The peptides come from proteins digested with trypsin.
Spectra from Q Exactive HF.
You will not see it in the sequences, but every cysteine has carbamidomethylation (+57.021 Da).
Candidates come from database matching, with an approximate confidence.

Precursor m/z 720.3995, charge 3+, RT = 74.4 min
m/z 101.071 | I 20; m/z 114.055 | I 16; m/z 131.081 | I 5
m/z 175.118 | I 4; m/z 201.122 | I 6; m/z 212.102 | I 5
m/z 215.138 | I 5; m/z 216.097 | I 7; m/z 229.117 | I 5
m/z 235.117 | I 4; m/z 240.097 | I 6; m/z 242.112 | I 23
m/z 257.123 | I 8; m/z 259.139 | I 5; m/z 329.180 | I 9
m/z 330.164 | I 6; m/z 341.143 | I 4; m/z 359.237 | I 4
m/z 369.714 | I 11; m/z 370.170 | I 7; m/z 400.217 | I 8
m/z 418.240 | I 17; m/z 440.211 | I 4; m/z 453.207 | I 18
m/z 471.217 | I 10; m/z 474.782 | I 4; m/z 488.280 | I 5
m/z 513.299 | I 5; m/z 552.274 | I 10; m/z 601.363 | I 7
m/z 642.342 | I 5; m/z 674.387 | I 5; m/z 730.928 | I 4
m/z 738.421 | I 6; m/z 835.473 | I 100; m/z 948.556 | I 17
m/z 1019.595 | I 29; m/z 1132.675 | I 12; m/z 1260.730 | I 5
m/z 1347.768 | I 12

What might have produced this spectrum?
[Acetyl]-AQQTVEISQLAIPHLEALR [99%]

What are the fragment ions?
| m/z | ion |
|---|---|
| 101.071 | imm Q |
| 114.055 | b1 |
| 175.118 | y1 |
| 201.122 | internal-TV |
| 216.097 | internal-SQ |
| 229.117 | internal-VE |
| 235.117 | internal-PH |
| 242.112 | b2 |
| 257.123 | internal-QQ |
| 329.180 | internal-QTV |
| 330.164 | internal-TVE |
| 359.237 | y3 |
| 369.714 | y6^2 |
| 370.170 | b3 |
| 400.217 | internal-SQLA |
| 418.240 | y7^2 |
| 453.207 | b4-H2O |
| 471.217 | b4 |
| 474.782 | y8^2 |
| 488.280 | y4 |
| 552.274 | b5-H2O |
| 601.363 | y5 |
| 674.387 | y12^2 |
| 730.928 | y13^2 |
| 738.421 | y6 |
| 835.473 | y7 |
| 948.556 | y8 |
| 1019.595 | y9 |
| 1132.675 | y10 |
| 1260.730 | y11 |
| 1347.768 | y12 |

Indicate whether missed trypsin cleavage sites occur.
No missed sites.

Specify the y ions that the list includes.
y1, y3, y4, y5, y6, y7, y8, y9, y10, y11, y12 and y13.

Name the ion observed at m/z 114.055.
mz=114.055; ion=b1; description=the first residue (A), charge 1+